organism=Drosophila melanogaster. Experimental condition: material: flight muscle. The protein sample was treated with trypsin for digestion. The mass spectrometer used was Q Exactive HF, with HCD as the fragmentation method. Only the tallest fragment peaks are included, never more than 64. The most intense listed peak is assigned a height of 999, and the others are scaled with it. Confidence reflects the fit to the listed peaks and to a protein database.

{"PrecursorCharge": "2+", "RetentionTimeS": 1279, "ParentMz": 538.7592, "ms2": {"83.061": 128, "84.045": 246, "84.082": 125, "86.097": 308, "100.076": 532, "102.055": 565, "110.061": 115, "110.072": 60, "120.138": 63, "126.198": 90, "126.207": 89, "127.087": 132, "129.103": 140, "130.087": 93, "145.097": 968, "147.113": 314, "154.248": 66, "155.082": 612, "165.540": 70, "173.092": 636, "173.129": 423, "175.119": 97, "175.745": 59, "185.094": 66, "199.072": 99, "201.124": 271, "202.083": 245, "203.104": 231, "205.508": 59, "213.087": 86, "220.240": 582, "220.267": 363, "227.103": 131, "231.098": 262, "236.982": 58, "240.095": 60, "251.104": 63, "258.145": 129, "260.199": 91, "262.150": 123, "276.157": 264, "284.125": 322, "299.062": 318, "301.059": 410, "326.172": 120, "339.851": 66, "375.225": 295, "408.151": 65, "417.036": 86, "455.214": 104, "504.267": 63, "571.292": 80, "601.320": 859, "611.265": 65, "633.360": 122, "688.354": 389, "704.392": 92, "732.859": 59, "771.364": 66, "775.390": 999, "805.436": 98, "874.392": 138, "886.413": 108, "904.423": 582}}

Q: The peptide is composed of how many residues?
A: The peptide is 10 residues long.

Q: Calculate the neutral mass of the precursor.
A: 1075.504 Da, from (m/z − 1.00728) × 2.

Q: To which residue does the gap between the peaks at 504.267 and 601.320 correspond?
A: The gap comes to 97.053. The residue that fits is proline (P), residue mass 97.053.

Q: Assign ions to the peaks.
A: y1 +K = 147.113, y2 +E = 276.157, y3 +V = 375.225, y4 +E = 504.267, y5 +P = 601.320, y6 +S = 688.354, y7 +S = 775.390, y8 +E = 904.423, b2 +AT = 173.092, y1-H2O = 129.103, y1-NH3 = 130.087, y2-H2O = 258.145, y8-H2O = 886.413, b2-H2O = 155.082, b3-H2O = 284.125, a2 = 145.097, internal SP = 185.094, internal TE-CO = 203.104, internal TE-H2O = 213.087, internal PE = 227.103, internal TE = 231.098, internal PEV = 326.172, internal PEVE = 455.214, immonium E-H2O = 84.045, immonium K-NH3 = 84.082, immonium E = 102.055

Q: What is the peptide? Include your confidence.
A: ATESSPEVEK
Reliability: 0.99
Close rivals: none in contention